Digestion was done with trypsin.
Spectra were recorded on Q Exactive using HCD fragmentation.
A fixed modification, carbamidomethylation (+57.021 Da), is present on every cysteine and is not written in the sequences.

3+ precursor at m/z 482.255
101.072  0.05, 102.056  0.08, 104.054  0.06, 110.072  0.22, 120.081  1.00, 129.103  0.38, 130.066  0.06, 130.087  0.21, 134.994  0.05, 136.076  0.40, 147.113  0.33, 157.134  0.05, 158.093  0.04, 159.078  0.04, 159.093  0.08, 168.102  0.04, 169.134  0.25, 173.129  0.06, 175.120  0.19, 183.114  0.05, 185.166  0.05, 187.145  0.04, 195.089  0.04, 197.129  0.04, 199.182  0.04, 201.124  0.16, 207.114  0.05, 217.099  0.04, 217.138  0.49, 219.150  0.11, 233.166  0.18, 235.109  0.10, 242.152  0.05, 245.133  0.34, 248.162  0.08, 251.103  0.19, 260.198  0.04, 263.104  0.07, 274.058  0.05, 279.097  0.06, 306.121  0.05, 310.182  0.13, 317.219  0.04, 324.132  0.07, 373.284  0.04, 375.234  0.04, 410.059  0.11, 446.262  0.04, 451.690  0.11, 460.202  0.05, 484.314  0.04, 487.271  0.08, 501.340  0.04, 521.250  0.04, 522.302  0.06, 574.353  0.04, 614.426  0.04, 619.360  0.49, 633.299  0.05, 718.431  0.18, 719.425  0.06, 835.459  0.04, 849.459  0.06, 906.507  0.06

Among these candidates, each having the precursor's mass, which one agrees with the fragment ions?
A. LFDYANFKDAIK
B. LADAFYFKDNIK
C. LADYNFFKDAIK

Answer: A
Matched ions (b and y): 6 for A, 3 for B and 4 for C.

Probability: 0.99
Marked peaks: 120.081 is immonium F, 129.103 is y1-H2O, 130.087 is y1-NH3, 136.076 is immonium Y, 147.113 is y1, 233.166 is a2, 260.198 is y2, 446.262 is y4, 574.353 is y5, 835.459 is y7, 906.507 is y8
Likely also present: KNQFDEAIQLLK/3 at m/z 482.94, with 373.284 is y3, 501.340 is y4, 614.426 is y5, 633.299 is b5